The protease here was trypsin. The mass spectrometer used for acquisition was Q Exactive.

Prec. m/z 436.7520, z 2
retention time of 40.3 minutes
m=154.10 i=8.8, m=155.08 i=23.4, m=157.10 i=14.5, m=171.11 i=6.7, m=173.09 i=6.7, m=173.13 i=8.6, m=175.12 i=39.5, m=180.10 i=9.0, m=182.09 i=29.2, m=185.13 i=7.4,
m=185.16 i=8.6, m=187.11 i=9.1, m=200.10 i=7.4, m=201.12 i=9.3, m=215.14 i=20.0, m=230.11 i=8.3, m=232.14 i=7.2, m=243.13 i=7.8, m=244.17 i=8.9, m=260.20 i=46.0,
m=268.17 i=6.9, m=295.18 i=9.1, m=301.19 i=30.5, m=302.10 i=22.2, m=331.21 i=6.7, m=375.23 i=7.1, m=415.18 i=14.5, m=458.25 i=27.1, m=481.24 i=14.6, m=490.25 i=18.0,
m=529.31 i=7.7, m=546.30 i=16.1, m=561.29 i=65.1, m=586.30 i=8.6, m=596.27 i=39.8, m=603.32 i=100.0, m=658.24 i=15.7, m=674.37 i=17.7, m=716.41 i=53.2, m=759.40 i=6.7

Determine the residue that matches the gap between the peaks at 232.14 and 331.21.
Gap of 99.07 observed, consistent with residue mass 99.07 for valine (V).

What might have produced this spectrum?
GVLGNTVGR [99%]

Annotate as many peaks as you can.
  603.32 y6
  716.41 y7
  175.12 y1
  546.30 y5
  157.10 b2
  586.30 y6-NH3
  232.14 y2
  331.21 y3

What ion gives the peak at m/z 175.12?
m/z 175.12 = y1; the last residue (R), charge 1+.

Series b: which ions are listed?
b2.

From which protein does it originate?
protochlorophyllide reductase (THAPSDRAFT_20940, B8BRL0, Thalassiosira pseudonana), residues 455 to 463.